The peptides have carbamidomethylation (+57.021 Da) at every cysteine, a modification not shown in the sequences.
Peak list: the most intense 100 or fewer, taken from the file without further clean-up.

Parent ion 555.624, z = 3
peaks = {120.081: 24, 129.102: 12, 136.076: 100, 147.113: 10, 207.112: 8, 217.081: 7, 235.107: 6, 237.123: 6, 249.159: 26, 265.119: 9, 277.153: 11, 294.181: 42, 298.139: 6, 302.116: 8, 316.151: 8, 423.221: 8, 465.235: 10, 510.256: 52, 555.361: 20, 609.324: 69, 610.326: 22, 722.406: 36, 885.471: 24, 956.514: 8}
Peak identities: 147.113 y1 +K; 294.181 y2 +F; 423.221 y3 +E; 510.256 y4 +S; 609.324 y5 +V; 722.406 y6 +I; 885.471 y7 +Y; 956.514 y8 +A; 129.102 y1-H2O; 277.153 y2-NH3; 302.116 b3-H2O; 207.112 internal AY-CO; 217.081 internal SE; 235.107 internal AY; 237.123 internal TY-CO; 265.119 internal TY; 298.139 internal VSE-H2O; 316.151 internal VSE; 465.235 internal STYL; 120.081 imm. F; 136.076 imm. Y; 610.326 y5 iso1
Proposed sequence: MSTYLLAYIVSEFK
Confidence in the match: 99%
Modifications: none; Chemical formula: C79H121N15O22S; Calculated monoisotopic mass: 1663.8531 Da; Cleavages seen: 8 of 13; Source protein: Aminopeptidase N (Anpep, P97449); Residues: 274-287

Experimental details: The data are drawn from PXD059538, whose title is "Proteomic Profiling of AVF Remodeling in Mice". The sample is from Mus musculus. Conditions of this sample: material: inferior vena cava tissue; time: postoperative day 7. Digestion of the proteins employed trypsin. The data come from Q Exactive HF.